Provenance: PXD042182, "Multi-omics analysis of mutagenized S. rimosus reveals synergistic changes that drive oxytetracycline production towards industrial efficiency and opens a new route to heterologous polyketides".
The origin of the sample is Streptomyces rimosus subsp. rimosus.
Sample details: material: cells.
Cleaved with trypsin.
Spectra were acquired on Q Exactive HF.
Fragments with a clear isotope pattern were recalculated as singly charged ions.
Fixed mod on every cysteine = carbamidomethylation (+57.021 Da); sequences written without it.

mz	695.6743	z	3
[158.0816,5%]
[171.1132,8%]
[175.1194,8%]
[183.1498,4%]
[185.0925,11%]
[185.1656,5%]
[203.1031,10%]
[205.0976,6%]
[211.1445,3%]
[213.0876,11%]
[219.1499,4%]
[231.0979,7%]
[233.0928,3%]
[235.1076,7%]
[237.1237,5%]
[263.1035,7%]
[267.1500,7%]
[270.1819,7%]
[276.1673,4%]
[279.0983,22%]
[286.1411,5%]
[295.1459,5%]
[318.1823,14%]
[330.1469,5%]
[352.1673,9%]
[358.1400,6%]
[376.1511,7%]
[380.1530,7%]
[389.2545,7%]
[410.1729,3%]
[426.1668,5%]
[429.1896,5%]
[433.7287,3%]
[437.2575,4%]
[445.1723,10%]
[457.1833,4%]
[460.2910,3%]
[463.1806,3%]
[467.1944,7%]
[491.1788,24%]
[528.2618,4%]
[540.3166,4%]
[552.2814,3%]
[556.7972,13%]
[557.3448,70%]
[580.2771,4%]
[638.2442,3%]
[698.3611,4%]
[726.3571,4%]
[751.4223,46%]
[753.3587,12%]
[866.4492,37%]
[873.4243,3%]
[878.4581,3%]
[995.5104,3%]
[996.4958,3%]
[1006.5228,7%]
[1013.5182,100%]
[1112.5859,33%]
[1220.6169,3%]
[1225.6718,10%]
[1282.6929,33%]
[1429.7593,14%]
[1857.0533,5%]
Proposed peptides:
1. ETYDFFGLVFDGHPALTR [99%]
PTMs: none; Chemical formula: C98H137N23O28; Calculated monoisotopic mass: 2084.0003 Da; Mass error: +0.3 ppm; Share of listed intensity explained: 81%; Organism: Streptomyces rimosus
Ion assignments: 175.1194 [y1 +R]; 276.1673 [y2 +T]; 389.2545 [y3 +L]; 460.2910 [y4 +A]; 557.3448 [y5 +P]; 751.4223 [y7 +GH]; 866.4492 [y8 +D]; 433.7287 [y8^2]; 1013.5182 [y9 +F]; 1112.5859 [y10 +V]; 556.7972 [y10^2]; 1225.6718 [y11 +L]; 1282.6929 [y12 +G]; 1429.7593 [y13 +F]; 231.0979 [b2 +ET]; 540.3166 [y5-NH3]; 995.5104 [y9-H2O]; 996.4958 [y9-NH3]; 213.0876 [b2-H2O]; 376.1511 [b3-H2O]; 491.1788 [b4-H2O]; 638.2442 [b5-H2O]; 203.1031 [a2]; 171.1132 [internal GL]; 205.0976 [internal FG]; 235.1076 [internal DF-CO]; 263.1035 [internal DF]; 267.1500 [internal FF-CO]; 270.1819 [internal GLV]; 279.0983 [internal YD]; 295.1459 [internal FF]; 318.1823 [internal FGL]; 352.1673 [internal FFG]; 410.1729 [internal DFF]; 426.1668 [internal YDF]; 457.1833 [internal FDGH]; 467.1944 [internal DFFG]